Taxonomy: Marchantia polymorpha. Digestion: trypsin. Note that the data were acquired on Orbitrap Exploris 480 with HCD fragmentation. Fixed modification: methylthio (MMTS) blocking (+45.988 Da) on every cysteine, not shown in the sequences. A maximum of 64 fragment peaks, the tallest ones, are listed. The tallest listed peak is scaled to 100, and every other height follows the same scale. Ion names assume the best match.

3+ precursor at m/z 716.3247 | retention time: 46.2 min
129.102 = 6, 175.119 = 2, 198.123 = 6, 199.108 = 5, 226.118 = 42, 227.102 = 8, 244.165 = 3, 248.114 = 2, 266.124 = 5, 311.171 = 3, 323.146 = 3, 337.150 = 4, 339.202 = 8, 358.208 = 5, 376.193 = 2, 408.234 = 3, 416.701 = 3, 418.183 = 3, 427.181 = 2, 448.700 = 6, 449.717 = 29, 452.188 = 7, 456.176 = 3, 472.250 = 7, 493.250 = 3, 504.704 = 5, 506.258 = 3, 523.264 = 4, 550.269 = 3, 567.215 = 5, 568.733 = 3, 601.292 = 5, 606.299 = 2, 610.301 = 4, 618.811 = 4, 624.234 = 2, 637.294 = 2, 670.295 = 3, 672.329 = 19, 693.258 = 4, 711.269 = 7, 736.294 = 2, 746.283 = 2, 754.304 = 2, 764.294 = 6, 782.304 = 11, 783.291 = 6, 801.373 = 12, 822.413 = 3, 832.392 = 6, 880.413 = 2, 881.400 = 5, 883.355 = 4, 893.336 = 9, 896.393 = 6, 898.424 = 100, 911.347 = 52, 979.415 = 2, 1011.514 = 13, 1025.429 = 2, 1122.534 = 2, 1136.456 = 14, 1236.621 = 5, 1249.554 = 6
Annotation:
- 129.102: y1-H2O
- 198.123: internal-PQ-CO
- 199.108: internal-EP-CO
- 226.118: internal-PQ
- 227.102: internal-EP
- 244.165: y2
- 248.114: b3-H2O
- 266.124: b3
- 323.146: b4
- 339.202: internal-PQL
- 358.208: y4
- 427.181: internal-PEAE
- 449.717: y9^2
- 452.188: b5
- 456.176: b10^2
- 472.250: y5
- 504.704: b11^2
- 506.258: y10^2
- 567.215: b6
- 568.733: b12^2
- 601.292: y6
- 610.301: y12-NH3^2
- 618.811: y12^2
- 624.234: b7
- 672.329: y7
- 693.258: b8-H2O
- 711.269: b8
- 764.294: b9-H2O
- 782.304: b9
- 801.373: y8
- 880.413: y9-H2O
- 881.400: y9-NH3
- 883.355: a10
- 893.336: b10-H2O
- 898.424: y9
- 911.347: b10
- 1011.514: y10
- 1122.534: y11-NH3
- 1136.456: b12
- 1236.621: y12
Candidates:
1) GAHGEN[+0.9840]GSAEPQLPEAENGGPK (near certain)
Calculated monoisotopic mass: 2145.9563 Da
Mass error: -1.9 ppm
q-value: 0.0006
Source protein: Uncharacterized protein (AXG93_4831s1400, A0A176W8N4)
Location: 161-182